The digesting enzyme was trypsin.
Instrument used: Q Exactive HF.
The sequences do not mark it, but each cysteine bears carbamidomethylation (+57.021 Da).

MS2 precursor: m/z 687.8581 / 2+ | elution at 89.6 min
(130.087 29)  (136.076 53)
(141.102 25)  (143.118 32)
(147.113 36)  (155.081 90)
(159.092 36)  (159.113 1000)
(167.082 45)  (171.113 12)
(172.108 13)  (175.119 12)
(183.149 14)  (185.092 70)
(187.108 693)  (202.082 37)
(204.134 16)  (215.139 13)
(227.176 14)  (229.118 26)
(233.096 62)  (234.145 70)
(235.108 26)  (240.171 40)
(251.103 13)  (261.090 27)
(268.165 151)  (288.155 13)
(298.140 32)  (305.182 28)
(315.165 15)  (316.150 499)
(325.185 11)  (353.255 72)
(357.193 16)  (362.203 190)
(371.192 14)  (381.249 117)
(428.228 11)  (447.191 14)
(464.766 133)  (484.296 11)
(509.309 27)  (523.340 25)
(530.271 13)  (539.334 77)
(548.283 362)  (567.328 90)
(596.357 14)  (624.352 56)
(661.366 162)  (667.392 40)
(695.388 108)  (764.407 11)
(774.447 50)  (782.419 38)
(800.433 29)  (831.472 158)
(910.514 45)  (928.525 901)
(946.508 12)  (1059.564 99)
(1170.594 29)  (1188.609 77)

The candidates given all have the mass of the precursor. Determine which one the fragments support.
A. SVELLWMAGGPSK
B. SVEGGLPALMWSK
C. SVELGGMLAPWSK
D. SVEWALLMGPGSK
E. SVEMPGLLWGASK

Answer: E
Looking at matched b and y ions, we get 6 for A, 6 for B, 6 for C, 6 for D and 15 for E.

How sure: very strong
Fragment assignments: y1 +K 147.113, y2 +S 234.145, y3 +A 305.182, y4 +G 362.203, y5 +W 548.283, y6 +L 661.366, y7 +L 774.447, y8 +G 831.472, y9 +P 928.525, y9^2 464.766, y10 +M 1059.564, y11 +E 1188.609, b2 +SV 187.108, b3 +E 316.150, b4 +M 447.191, y1-17 130.087, y5-18 530.271, y9-18 910.514, y11-18 1170.594, b3-18 298.140, a2 159.113, a3 288.155, int. GL-28 143.118, int. PG 155.081, int. GL 171.113, int. LL 227.176, int. VE 229.118, int. EM-28 233.096, int. EM 261.090, int. PGL 268.165, int. LWG 357.193, int. PGLL 381.249, int. LWGA 428.228, int. PGLLW 567.328, int. PGLLWG 624.352, imm W 159.092